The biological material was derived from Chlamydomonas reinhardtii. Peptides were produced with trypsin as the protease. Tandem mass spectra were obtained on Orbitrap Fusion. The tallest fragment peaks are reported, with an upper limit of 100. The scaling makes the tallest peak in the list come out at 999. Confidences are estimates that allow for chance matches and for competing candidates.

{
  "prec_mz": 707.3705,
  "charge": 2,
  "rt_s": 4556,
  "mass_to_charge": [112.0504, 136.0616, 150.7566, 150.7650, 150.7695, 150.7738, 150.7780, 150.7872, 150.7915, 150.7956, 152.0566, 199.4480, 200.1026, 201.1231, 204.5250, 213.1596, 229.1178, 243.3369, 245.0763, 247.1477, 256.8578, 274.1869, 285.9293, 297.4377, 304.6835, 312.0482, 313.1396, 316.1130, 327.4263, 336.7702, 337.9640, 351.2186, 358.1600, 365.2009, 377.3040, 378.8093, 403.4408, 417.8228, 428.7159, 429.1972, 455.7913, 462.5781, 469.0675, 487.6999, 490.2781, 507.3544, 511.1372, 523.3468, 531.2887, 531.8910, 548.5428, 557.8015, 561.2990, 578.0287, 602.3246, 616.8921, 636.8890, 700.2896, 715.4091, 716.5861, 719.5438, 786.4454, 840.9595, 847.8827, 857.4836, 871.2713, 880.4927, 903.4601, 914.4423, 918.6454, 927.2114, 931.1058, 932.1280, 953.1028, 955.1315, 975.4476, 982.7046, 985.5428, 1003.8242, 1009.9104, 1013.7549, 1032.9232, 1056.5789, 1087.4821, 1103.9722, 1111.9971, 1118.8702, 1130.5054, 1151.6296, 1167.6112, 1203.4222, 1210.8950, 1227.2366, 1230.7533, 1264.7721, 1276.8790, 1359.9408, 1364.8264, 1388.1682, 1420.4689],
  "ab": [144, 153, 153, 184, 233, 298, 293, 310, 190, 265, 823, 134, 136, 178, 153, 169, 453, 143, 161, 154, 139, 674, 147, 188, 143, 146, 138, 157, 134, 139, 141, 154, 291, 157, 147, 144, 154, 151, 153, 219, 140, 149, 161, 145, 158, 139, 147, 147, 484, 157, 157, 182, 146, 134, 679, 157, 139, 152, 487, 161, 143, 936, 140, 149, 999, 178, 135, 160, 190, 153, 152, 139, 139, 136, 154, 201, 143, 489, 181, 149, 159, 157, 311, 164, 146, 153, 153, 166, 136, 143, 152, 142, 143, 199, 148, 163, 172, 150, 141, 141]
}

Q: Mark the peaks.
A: 274.1869 is y2, 531.2887 is y5, 602.3246 is y6, 715.4091 is y7, 786.4454 is y8, 857.4836 is y9, 985.5428 is y10, 1056.5789 is y11, 229.1178 is b2, 358.1600 is b3, 429.1972 is b4, 1167.6112 is y12-18, 201.1231 is a2, 316.1130 is DEA internal

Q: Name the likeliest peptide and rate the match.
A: LDEAQAALAAADVR
Conf.: 0.99
Next best: none

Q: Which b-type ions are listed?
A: b2, b3 and b4.

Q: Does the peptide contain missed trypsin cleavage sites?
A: No missed cleavages.